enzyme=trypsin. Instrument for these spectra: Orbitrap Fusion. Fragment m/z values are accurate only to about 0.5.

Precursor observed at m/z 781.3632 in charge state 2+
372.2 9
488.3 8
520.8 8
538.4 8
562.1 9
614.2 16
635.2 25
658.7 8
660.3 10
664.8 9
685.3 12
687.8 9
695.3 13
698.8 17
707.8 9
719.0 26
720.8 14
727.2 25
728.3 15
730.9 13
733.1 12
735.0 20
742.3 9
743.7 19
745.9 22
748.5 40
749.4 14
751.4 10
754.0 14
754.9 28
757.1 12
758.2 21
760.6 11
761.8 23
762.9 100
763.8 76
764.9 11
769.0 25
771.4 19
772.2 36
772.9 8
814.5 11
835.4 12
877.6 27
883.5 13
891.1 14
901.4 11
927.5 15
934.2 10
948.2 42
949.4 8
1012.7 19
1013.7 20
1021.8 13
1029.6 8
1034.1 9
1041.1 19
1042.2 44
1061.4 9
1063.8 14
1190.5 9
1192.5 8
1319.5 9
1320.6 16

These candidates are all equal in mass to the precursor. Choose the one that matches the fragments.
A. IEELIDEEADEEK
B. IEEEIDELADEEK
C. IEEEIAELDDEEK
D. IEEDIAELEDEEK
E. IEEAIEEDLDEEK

Final answer: C, IEEEIAELDDEEK. Matched b and y ions by option: 5 for A, 8 for B, 14 for C, 7 for D and 9 for E.

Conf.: 0.99
Ion assignments: 372.2 is b3+, 614.2 is b5+, 635.2 is y5+, 660.3 is y11++, 685.3 is b6+, 748.5 is y6+, 749.4 is y6+ isotope, 772.2 is parent-H2O++, 927.5 is b8+, 948.2 is y8+, 949.4 is y8+ isotope, 1042.2 is b9+, 1061.4 is y9+, 1190.5 is y10+, 1319.5 is y11+